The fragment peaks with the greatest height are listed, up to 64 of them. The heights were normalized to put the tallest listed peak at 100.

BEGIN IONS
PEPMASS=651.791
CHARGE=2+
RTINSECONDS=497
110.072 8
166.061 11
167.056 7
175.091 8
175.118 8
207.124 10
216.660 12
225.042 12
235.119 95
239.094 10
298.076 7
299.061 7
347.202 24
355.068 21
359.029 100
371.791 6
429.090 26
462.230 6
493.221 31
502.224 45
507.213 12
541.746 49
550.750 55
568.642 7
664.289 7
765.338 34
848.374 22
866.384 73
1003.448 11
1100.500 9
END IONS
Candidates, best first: {"MAPHTTSDDATR": "99%"}
Elemental formula: C51H83N17O21S
Theoretical neutral mass: 1301.5670 Da
Matched intensity: 67%
Backbone bonds with an ion: 8 of 11
Protein match: 2-oxoisovalerate dehydrogenase subunit alpha (FRAAL4280, Q0RHV1)
Location: 266-277
Measured neutral mass: 1301.567 Da
Order not fixed by the main ion series: M1-A2, S7-D8, A10-T11
Fragment matches: 110.072 (immonium H) | 175.091 (a2) | 175.118 (y1) | 207.124 (PH-CO internal) | 235.119 (PH internal) | 347.202 (y3) | 462.230 (y4) | 493.221 (y9-H2O²⁺) | 502.224 (y9²⁺) | 541.746 (y10-H2O²⁺) | 550.750 (y10²⁺) | 664.289 (y6) | 765.338 (y7) | 848.374 (y8-H2O) | 866.384 (y8) | 1003.448 (y9) | 1100.500 (y10)

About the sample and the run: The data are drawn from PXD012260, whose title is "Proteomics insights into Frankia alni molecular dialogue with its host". organism=Frankia alni ACN14a. Recorded for this sample: strain: ACN14a. Proteolysis: trypsin. Tandem mass spectra were obtained on Q Exactive.